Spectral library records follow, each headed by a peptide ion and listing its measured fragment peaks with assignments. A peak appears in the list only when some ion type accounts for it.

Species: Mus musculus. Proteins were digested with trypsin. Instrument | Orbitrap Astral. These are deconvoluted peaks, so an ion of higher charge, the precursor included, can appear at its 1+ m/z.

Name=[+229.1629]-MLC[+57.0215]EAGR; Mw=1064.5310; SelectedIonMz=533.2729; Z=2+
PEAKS
112.087 Th, 7 "imm R-NH3"
133.043 Th, 3 "imm C(cam)"
158.092 Th, 11 "y1-NH3"
175.119 Th, 19 "y1"
215.114 Th, 4 "y2-NH3"
230.170 Th, 43 "tag ion"
286.150 Th, 3 "y3-NH3"
303.177 Th, 12 "y3"
333.215 Th, 3 "a1"
432.220 Th, 3 "y4"
474.295 Th, 8 "b2"
592.250 Th, 4 "y5"
606.330 Th, 4 "a3"
634.325 Th, 9 "b3"
705.333 Th, 7 "y6"
735.373 Th, 4 "a4"
763.368 Th, 13 "b4"
834.406 Th, 3 "b5"
1065.545 Th, 100 "parent"
Match confidence: 99%

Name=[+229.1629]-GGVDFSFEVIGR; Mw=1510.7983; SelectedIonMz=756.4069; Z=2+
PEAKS
120.080 Th, 23 "imm F"
157.107 Th, 7 "y1-H2O"
158.092 Th, 6 "y1-NH3"
175.119 Th, 13 "y1"
215.113 Th, 5 "y2-NH3"
230.170 Th, 45 "tag ion"
287.195 Th, 6 "b1"
344.218 Th, 10 "b2"
444.292 Th, 4 "y4"
558.306 Th, 15 "b4"
705.377 Th, 5 "b5"
774.397 Th, 8 "b6-H2O"
792.411 Th, 7 "b6"
939.483 Th, 5 "b7"
954.502 Th, 9 "y8"
1068.525 Th, 10 "b8"
1511.803 Th, 100 "parent"
Match confidence: 99%